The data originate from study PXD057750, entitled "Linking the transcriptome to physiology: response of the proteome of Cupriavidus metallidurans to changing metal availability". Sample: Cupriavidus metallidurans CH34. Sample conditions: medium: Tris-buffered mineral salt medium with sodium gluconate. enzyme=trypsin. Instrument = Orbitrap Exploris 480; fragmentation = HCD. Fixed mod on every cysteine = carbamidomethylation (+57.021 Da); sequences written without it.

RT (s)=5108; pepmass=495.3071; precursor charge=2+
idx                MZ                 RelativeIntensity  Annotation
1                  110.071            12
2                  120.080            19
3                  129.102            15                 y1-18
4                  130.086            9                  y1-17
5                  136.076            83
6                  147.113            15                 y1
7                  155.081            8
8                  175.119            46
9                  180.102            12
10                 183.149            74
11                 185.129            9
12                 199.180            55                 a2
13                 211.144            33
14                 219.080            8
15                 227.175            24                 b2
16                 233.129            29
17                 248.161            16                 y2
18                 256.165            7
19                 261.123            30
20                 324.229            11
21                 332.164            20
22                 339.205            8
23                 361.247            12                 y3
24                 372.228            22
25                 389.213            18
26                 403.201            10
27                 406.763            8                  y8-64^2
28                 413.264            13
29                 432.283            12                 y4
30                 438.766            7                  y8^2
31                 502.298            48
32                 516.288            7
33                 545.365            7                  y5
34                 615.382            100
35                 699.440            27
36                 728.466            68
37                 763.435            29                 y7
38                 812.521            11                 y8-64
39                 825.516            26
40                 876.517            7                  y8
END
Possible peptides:
  ILM[Oxidation]ALALTK (confident)
Modified residues: oxidation on M3 | Elemental formula: C45H84N10O12S | Monoisotopic mass: 988.5991 Da | Precursor mass error: +0.6 ppm | Matched intensity: 23% | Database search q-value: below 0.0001 | From protein: Periplasmic L-asparaginase II (ansB, Q1LN10) | Protein positions: 353-361 | Measured neutral mass: 988.600 Da
Probable co-eluting peptide: YPILLVDR [z=2] - 175.119 y1, 261.123 b2, 389.213 y3, 502.298 y4, 615.382 y5, 699.440 b6, 728.466 y6, 825.516 y7